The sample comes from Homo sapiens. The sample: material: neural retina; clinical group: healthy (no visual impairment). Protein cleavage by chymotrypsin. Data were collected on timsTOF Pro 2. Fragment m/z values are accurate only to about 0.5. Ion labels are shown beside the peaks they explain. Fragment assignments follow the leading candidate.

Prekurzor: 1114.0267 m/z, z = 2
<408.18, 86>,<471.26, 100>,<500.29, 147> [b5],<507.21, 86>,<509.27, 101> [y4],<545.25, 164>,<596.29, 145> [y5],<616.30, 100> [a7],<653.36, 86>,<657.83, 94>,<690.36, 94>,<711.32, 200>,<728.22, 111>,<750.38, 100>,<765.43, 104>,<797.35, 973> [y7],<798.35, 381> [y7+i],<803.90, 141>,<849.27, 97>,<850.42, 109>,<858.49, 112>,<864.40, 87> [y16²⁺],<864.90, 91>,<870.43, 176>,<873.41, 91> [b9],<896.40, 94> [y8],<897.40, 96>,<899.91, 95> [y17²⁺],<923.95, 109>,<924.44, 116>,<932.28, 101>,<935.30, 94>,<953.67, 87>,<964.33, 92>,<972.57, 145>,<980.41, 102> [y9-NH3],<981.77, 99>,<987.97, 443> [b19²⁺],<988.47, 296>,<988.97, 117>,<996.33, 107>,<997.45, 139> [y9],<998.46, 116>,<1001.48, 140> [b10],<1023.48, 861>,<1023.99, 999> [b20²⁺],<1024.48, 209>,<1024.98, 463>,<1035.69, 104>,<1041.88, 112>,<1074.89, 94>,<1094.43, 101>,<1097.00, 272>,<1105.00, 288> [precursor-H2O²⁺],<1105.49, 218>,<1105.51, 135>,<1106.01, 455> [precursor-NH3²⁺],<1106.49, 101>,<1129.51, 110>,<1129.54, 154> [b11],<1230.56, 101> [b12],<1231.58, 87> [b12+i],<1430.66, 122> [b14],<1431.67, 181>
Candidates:
- LSEVASGDNKQTTVSNSQQAY, 99%
Modifications: none; Elemental formula: C91H147N27O38; Calculated monoisotopic mass: 2226.0400 Da; Mass error: -0.5 ppm; Intensity explained: 45%; Protein: 14-3-3 protein beta/alpha (YWHAB, P31946); Neutral mass: 2226.039 Da; Stretches of unproven order: L1-V4, S6-N9, S15-N16